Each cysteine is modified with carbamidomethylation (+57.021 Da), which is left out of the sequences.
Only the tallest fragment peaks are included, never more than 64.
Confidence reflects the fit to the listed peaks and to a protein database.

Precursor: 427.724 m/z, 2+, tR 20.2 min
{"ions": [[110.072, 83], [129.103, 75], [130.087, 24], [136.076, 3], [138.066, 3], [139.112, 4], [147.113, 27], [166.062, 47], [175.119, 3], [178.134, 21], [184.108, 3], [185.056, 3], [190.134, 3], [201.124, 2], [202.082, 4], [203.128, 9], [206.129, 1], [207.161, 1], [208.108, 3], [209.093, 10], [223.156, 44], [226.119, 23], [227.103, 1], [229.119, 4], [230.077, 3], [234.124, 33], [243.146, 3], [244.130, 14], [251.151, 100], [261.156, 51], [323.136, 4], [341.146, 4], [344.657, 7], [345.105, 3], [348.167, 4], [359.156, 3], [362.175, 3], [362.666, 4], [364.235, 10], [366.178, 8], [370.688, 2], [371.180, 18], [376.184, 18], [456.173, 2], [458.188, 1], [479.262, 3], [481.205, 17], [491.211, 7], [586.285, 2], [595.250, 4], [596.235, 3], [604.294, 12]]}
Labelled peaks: 376.18 [y3 +KND], 491.21 [y4 +D], 604.29 [y5 +L], 251.15 [b2 +HL], 364.24 [b3 +L], 479.26 [b4 +D], 230.08 [y2-18], 359.16 [y3-17], 586.29 [y5-18], 223.16 [a2], 110.07 [H immonium]
Possible sequences:
* HLLDKND (moderate)
Measured neutral mass: 853.433 Da

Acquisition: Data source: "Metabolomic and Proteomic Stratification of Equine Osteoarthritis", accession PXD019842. Species of origin: Equus caballus. Experimental condition: material: synovial fluid; extract: ProteoMiner depleted. Protein cleavage by trypsin. Data were collected on Q Exactive.